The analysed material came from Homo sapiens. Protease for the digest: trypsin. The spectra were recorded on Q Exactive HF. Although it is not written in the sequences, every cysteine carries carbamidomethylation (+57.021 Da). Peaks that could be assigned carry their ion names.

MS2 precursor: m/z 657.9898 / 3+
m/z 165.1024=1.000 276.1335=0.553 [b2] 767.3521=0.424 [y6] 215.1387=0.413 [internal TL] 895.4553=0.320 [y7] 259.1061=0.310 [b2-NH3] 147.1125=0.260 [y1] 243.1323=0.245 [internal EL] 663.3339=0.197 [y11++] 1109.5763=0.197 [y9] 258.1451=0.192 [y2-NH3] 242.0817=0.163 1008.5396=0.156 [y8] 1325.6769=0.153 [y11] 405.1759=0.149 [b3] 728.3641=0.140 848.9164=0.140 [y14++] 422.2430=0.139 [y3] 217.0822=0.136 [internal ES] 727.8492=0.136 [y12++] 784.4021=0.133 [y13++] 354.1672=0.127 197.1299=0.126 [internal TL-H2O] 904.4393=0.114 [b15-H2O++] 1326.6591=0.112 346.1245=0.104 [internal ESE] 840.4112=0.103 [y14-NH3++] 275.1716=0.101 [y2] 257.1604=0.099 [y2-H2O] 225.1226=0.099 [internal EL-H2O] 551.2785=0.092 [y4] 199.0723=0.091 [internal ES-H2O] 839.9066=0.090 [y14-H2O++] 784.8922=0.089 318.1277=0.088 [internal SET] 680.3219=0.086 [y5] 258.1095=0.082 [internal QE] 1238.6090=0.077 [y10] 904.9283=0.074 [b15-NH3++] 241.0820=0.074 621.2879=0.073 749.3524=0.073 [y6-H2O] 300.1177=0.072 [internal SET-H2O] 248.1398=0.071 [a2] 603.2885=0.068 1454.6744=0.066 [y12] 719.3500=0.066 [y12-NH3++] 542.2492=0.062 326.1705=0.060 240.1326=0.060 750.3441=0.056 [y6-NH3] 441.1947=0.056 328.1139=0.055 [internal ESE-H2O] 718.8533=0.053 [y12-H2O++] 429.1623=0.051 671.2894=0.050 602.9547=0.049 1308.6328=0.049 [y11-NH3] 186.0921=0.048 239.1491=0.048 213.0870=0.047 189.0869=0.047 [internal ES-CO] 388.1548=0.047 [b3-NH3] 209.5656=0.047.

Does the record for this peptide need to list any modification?
No reportable modification.

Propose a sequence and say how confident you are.
FQELESETLKSEEFQK
Probability: 99%
Other possibilities: n/a